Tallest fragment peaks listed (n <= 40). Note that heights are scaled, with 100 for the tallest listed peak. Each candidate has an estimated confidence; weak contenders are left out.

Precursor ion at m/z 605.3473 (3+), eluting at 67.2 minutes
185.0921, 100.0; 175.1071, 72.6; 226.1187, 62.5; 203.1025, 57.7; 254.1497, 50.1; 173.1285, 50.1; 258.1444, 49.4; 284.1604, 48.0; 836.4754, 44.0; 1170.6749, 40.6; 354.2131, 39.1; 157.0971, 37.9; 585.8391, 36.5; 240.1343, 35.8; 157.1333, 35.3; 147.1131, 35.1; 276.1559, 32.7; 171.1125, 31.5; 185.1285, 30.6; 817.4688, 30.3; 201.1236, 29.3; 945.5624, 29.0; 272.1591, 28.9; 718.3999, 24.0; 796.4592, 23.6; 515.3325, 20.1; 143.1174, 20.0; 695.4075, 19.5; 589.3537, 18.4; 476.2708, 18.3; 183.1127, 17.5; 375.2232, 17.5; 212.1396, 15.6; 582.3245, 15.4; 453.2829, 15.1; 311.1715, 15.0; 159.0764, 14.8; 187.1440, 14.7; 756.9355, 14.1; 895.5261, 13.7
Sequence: TTVALSAPQKVELTVEK (confident)
Calculated mass: 1813.0197 Da
Species: Equus caballus
Neutral mass: 1813.020 Da
Fragment matches: 147.1131 [y1+]; 276.1559 [y2+]; 375.2232 [y3+]; 476.2708 [y4+]; 589.3537 [y5+]; 718.3999 [y6+]; 817.4688 [y7+]; 945.5624 [y8+]; 1170.6749 [y10+]; 585.8391 [y10++]; 756.9355 [y14++]; 203.1025 [b2+]; 258.1444 [y2-H2O+]; 185.0921 [b2-H2O+]; 284.1604 [b3-H2O+]; 175.1071 [a2+]; 143.1174 [internal VA-CO]; 157.1333 [internal AL-CO]; 159.0764 [internal SA]; 171.1125 [internal VA]; 173.1285 [internal TV-CO]; 183.1127 [internal TV-H2O]; 185.1285 [internal AL]; 201.1236 [internal TV]; 226.1187 [internal PQ]; 254.1497 [internal TVA-H2O]; 272.1591 [internal TVA]; 354.2131 [internal PQK]; 453.2829 [internal PQKV]; 582.3245 [internal PQKVE]; 695.4075 [internal PQKVEL]

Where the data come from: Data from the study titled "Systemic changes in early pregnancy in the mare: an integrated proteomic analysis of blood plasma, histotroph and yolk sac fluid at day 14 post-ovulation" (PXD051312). The biological material was derived from Equus caballus. The digest was prepared with trypsin. Fragmented by HCD.